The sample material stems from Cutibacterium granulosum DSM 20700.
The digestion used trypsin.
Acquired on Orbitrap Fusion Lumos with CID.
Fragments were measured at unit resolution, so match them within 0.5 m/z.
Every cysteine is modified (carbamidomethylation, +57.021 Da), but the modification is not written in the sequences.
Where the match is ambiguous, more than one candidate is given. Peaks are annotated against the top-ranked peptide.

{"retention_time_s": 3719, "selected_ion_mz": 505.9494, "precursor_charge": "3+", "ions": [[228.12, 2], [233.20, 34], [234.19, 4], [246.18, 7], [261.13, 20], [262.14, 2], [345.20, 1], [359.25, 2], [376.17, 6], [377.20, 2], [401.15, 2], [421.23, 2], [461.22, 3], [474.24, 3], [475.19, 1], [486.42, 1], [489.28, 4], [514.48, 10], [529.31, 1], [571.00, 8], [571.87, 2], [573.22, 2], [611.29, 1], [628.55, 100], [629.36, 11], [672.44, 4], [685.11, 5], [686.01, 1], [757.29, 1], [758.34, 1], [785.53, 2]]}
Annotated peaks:
401.15 y3
514.48 y8(2+)
571.00 y9(2+)
628.55 y10(2+)
685.11 y11(2+)
261.13 b2
376.17 b3
489.28 b4
233.20 a2
461.22 a4
377.20 b3 M+1
Rank 1: FIDIWQAIKPER
ID confidence: 99%
Alternative assignments: none in contention
Modifications: none
Calculated monoisotopic mass: 1514.8245 Da
Explained intensity: 79%
Bond coverage: 5 of 11
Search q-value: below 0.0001
Species: Cutibacterium granulosum